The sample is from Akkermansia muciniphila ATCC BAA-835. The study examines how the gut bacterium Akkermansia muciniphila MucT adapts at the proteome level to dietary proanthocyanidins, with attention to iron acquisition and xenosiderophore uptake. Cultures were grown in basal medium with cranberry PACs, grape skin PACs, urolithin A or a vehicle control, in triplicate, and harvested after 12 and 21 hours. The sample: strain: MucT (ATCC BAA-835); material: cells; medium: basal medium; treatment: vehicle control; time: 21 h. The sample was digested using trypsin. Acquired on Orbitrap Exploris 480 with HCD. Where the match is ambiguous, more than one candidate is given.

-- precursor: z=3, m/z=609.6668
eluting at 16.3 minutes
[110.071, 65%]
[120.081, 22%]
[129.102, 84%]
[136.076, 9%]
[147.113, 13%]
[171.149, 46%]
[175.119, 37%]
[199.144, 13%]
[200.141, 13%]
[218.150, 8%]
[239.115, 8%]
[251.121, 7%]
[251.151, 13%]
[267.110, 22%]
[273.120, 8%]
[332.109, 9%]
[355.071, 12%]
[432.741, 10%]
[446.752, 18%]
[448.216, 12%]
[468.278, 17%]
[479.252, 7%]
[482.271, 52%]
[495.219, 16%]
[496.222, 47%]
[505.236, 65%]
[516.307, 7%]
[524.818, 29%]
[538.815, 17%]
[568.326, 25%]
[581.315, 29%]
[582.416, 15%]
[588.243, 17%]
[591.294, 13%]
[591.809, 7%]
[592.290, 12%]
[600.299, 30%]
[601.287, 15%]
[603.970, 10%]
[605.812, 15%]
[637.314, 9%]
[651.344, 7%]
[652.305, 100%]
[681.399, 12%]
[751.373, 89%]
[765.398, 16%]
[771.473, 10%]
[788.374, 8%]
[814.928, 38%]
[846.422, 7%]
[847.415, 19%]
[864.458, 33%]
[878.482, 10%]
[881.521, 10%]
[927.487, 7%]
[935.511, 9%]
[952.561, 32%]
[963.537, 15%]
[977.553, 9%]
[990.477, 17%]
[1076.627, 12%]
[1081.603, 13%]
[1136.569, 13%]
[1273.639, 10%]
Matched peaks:
m/z 110.071: immonium H
m/z 120.081: immonium F
m/z 171.149: a2
m/z 175.119: y1
m/z 199.144: b2
m/z 273.120: y2-NH3
m/z 446.752: b8++
m/z 448.216: y4
m/z 482.271: b9++
m/z 505.236: y5
m/z 538.815: b10++
m/z 637.314: y12++
m/z 652.305: y6
m/z 751.373: y7
m/z 814.928: y15++
m/z 864.458: y8
m/z 963.537: b9
m/z 1076.627: b10
m/z 1136.569: y11
m/z 1273.639: y12
Match: VVKQVHSNAIVFGGTDR
Confidence: 99%
Formula: C80H131N25O24
Theoretical neutral mass: 1825.9799 Da
Error: -0.7 ppm
Explained intensity: 49%
Cleavages seen: 10 of 16
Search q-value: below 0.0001
Source protein: Bifunctional purine biosynthesis protein PurH (purH, B2URE6)
Position in protein: 409-425
Precursor neutral mass: 1825.979 Da
Probable co-eluting peptide: HEASILPGPAAR/2 at m/z 609.83, with b2 267.110, b6 651.344, y7 681.399, y9 881.521, y10 952.561, y11 1081.603